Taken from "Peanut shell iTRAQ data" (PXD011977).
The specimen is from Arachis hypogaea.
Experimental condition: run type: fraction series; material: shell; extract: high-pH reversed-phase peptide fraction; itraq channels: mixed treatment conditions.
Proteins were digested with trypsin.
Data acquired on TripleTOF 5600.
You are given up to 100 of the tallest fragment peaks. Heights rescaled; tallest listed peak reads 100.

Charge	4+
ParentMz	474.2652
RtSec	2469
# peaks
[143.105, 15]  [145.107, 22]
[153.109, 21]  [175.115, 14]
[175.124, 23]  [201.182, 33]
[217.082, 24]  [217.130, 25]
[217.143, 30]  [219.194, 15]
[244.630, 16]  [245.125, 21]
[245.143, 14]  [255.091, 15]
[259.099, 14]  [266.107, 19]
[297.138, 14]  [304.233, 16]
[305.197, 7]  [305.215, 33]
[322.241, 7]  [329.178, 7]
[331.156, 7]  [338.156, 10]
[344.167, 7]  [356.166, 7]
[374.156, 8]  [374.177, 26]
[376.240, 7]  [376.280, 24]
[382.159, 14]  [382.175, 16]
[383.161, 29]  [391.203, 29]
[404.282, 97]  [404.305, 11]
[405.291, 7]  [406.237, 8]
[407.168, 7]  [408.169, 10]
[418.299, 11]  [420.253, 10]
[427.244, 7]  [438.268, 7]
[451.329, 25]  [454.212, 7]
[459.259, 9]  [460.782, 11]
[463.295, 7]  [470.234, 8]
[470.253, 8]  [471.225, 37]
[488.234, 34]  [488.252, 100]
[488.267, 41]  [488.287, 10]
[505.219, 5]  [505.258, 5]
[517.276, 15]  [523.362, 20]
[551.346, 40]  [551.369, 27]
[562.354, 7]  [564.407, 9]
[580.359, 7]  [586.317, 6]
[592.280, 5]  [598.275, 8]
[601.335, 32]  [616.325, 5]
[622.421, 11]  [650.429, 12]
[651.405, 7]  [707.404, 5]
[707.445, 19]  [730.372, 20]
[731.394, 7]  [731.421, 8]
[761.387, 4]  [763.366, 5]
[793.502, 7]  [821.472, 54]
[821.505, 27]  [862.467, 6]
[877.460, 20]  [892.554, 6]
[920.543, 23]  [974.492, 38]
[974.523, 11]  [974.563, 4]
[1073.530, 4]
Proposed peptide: [iTRAQ8plex]-VFVGNVPFEIPSER
Posterior probability: 99%
Elemental formula: C81[13C]7H136N21[15N]O24
Share of listed intensity explained: 38%
Backbone bonds with an ion: 9 of 13
Observed mass: 1893.032 Da
Fragment ions: {"y4(2+)": 244.630, "cleaved tag": 305.215, "a1": 376.280, "b1": 404.282, "y4-H2O": 470.234, "y4-NH3": 471.225, "y4": 488.252, "a2": 523.362, "b2": 551.346, "y5": 601.335, "a3": 622.421, "b3": 650.429, "b4": 707.445, "y6": 730.372, "b5": 821.472, "a6": 892.554, "b6": 920.543, "y8": 974.492}